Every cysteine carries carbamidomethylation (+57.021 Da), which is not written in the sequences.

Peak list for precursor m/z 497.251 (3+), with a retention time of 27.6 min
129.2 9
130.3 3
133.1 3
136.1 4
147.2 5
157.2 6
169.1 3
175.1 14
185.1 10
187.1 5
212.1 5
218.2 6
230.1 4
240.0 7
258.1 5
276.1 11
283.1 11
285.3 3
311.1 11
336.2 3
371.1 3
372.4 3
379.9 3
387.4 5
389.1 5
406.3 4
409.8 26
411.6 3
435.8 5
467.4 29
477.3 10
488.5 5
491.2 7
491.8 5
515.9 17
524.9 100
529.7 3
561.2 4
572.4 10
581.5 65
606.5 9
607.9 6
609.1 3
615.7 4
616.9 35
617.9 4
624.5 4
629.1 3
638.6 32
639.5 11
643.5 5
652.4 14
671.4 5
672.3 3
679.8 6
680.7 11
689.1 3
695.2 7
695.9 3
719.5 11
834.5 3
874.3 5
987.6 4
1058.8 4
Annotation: {"175.1": "y1 +R", "671.4": "y5", "409.8": "y6^2+ +F", "467.4": "y7^2+ +D", "524.9": "y8^2+ +D", "581.5": "y9^2+ +I", "616.9": "y10^2+ +A", "652.4": "y11^2+ +A", "680.7": "y12^2+ +G", "187.1": "b2 +EG", "258.1": "b3 +A", "515.9": "y8-H2O^2+", "572.4": "y9-H2O^2+", "169.1": "b2-H2O", "240.0": "b3-H2O", "311.1": "b4-H2O", "230.1": "a3"}
Rank 1: EGAAIDDFKRPDR
Confidence: near certain
Mods: none
Formula: C63H100N20O22
Calculated monoisotopic mass: 1488.7321 Da
Matched intensity: 57%
Bonds covered: 9 of 12
Order not shown by the fragments: K9-D12

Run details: The origin of the sample is Methylorubrum extorquens PA1. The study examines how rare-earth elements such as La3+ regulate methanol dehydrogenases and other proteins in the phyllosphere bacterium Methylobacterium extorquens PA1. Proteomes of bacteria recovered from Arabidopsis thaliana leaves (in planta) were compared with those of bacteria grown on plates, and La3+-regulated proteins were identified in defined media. Sample conditions: strain: PA1; material: bacterial cells. Digestion of the proteins employed trypsin. The spectra come from Orbitrap Fusion, and fragmentation was by HCD. Expect fragment mass errors of up to 0.5 m/z.